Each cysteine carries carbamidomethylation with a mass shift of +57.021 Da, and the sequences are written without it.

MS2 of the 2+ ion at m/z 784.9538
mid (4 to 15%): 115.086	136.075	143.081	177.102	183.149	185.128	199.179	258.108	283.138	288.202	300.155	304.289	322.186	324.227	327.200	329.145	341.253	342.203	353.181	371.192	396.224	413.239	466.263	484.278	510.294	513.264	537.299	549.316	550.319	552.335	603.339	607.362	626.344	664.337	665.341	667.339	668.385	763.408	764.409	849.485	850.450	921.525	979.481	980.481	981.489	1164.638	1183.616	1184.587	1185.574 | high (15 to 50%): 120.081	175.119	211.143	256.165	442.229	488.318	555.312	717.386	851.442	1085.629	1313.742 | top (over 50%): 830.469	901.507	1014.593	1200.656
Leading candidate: AALLDALALNDSLLR
Assignment confidence: almost certain
Molecular formula: C69H121N19O22
Theoretical neutral mass: 1567.8934 Da
Matched intensity: 63%
Bonds covered: 12 of 14
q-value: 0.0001
From protein: Transportin-3 (TGGT1_264830, S7UFS6)
Location: 271-285
Order taken from the database: S12-L13
Annotated peaks: 115.086 a2; 143.081 b2; 175.119 y1; 185.128 int AL; 256.165 b3; 288.202 y2; 300.155 int LDA; 342.203 int LLD; 371.192 int DALA; 413.239 int ALLD; 466.263 b5-H2O; 484.278 b5; 488.318 y4; 537.299 b6-H2O; 555.312 b6; 603.339 y5; 717.386 y6; 830.469 y7; 901.507 y8; 1014.593 y9; 1085.629 y10; 1200.656 y11; 1313.742 y12

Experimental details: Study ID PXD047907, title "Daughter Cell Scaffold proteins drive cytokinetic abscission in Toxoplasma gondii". The material is from Toxoplasma gondii GT1. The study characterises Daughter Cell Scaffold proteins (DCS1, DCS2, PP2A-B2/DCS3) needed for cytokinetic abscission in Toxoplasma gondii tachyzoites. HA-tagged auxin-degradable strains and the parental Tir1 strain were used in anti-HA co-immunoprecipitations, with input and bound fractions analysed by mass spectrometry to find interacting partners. Recorded for this sample: material: tachyzoites. The sample was digested using trypsin. Spectra from Q Exactive.